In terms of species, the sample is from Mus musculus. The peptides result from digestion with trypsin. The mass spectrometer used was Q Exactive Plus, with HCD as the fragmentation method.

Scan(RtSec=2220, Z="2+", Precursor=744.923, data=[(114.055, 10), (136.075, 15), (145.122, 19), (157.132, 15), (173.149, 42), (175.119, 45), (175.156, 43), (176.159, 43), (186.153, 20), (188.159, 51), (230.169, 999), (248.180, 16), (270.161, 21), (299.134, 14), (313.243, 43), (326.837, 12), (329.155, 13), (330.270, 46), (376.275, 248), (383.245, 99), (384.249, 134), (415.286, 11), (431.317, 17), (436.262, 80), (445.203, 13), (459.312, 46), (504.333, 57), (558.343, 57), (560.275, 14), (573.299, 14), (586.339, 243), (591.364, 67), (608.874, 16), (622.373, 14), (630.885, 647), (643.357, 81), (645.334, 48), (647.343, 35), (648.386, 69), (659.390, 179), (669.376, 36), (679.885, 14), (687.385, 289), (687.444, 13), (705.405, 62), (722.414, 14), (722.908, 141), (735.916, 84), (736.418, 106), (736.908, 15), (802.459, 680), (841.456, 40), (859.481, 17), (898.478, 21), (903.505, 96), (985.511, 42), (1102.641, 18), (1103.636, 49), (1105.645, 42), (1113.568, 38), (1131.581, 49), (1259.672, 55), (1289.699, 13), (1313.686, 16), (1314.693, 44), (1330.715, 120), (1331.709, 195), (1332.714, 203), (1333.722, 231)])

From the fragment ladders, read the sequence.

The neutral mass is 1487.831 Da for the 2+ precursor at m/z 744.923.

From the C-terminus, the y series, with water plus one proton (19.018) as its origin:
y1 376.275: +357.257 = K(+229.16)
y2 504.333: +128.058 = Q
y3 591.364: +87.031 = S
y4 648.386: +57.022 = G
y5 705.405: +57.019 = G
y6 802.459: +97.054 = P
y7 903.505: +101.046 = T
Step from the last y ion to MH+: 585.33 = a stretch of undetermined residues

Reading from the N-terminal end, the b series starts at a proton (1.007):
b1 114.055: +113.048 = A with the terminal +42.01
b3 586.339: +472.284 = a gap that may be D + K(+229.16) (this step gives no order)
b4 687.385: +101.046 = T
b6 841.456: +154.071 = a gap that may be G + P (this step gives no order)
b7 898.478: +57.022 = G
b8 985.511: +87.033 = S
b9 1113.568: +128.057 = Q
From the last b ion up to MH+ less water: 357.26 = K(+229.16)

Putting the steps together: (ac)-A[gap 472.284]TPGGSQK(tmt). This is not a full sequence.

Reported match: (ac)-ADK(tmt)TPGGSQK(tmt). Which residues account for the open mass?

472.284 Da is DK(tmt), whose residues add up to 472.285.
Total: 1487.835 Da calculated, 1487.831 Da from the precursor.

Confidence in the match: 0.99
Peak annotations: b1 (114.06); tag ion (230.17); int. PGGS (299.13); y1 (376.28); int. K(tmt)T-CO (431.32); int. K(tmt)T (459.31); y2 (504.33); a3 (558.34); b3 (586.34); y3 (591.36); y8-NH3²⁺ (622.37); y8²⁺ (630.89); y4 (648.39); a4 (659.39); b4-H2O (669.38); y9-NH3²⁺ (679.89); b4 (687.39); y5 (705.41); prec-H2O²⁺ (735.92); prec-H2O²⁺ isotope (736.42); y6 (802.46); b6 (841.46); b7 (898.48); y7 (903.51); b8 (985.51); b9 (1113.57)